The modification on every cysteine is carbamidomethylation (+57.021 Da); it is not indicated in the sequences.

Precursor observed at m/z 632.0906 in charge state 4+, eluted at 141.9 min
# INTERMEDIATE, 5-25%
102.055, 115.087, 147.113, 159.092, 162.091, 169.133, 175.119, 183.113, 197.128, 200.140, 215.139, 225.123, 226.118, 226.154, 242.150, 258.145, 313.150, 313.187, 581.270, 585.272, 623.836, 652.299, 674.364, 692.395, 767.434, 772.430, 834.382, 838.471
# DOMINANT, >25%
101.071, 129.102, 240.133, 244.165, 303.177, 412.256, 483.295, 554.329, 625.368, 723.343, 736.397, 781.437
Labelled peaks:
  101.071 immonium Q
  102.055 a(1)
  129.102 y(1)-H2O
  147.113 y(1)
  169.133 internal-PV-CO
  197.128 internal-PV
  215.139 a(2)
  225.123 b(2)-H2O
  226.118 internal-PQ
  226.154 y(2)-H2O
  240.133 internal-EK-H2O
  242.150 y(5)-H3PO4++
  244.165 y(2)
  258.145 internal-EK
  313.150 internal-PQS
  313.187 y(3)-H3PO4
  412.256 y(4)-H3PO4
  483.295 y(5)-H3PO4
  554.329 y(6)-H3PO4
  581.270 y(5)
  625.368 y(7)-H3PO4
  674.364 b(12)-H2O++
  692.395 b(6)-H2O
  723.343 y(7)
  772.430 b(14)-H2O++
  781.437 b(14)++
  834.382 y(8)-NH3
  838.471 b(7)
First choice: ELEKPIQSKPQSPVIQAAAVS[Phospho]PK (probable)
Formula: C109H186N29O37P | Monoisotopic mass: 2524.3302 Da | Mass error: +1.2 ppm | Intensity explained: 79% | Bonds covered: 6 of 22 | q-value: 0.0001 | From protein: Brefeldin A-inhibited guanine nucleotide-exchange protein 2 (ARFGEF2, Q9Y6D5) | Position in protein: 207-229 | Organism: Homo sapiens | Residues whose order the peaks leave open: E1-Q7, S8-V14, I15-Q16, A19-S21

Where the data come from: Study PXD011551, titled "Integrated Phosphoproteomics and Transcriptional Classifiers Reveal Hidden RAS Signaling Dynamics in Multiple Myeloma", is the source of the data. Source species: Homo sapiens. Sample conditions: health: multiple myeloma; strain: AMO-1; extract: phosphopeptide enrichment (Fe3+-IMAC). Digestion was done with trypsin. Spectra were recorded on Q Exactive Plus using HCD fragmentation.